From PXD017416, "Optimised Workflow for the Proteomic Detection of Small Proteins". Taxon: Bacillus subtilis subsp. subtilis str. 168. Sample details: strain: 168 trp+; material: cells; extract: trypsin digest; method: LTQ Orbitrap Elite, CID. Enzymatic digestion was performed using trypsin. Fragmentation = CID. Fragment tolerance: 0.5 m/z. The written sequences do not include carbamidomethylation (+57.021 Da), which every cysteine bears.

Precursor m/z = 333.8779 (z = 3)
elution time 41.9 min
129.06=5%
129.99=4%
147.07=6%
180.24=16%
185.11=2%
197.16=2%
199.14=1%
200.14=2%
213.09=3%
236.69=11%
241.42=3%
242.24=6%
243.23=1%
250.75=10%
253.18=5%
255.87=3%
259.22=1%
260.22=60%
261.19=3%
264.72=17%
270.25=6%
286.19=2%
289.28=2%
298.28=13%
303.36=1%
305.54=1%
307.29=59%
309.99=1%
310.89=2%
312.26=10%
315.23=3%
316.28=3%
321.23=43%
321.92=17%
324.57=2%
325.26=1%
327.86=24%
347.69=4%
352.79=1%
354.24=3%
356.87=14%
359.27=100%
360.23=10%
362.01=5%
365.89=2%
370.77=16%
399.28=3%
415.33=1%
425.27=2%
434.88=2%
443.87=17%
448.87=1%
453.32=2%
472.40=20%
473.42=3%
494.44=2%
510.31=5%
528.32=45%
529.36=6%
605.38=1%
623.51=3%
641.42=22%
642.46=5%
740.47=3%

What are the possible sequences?
LREELVLK
Chance of being right: 0.99

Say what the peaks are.
  147.07 y1
  260.22 y2
  359.27 y3
  180.24 y3²⁺
  472.40 y4
  236.69 y4²⁺
  365.89 y6²⁺
  443.87 y7²⁺
  270.25 b2
  399.28 b3
  528.32 b4
  264.72 b4²⁺
  641.42 b5
  321.23 b5²⁺
  740.47 b6
  370.77 b6²⁺
  356.87 y6-H2O²⁺
  253.18 b2-NH3
  510.31 b4-H2O
  312.26 b5-H2O²⁺
  327.86 parent-H2O³⁺
  360.23 y3 M+1
  473.42 y4 M+1
  529.36 b4 M+1
  642.46 b5 M+1

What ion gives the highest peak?
mz=359.27; ion=y3; description=the last 3 residues (VLK), charge 1+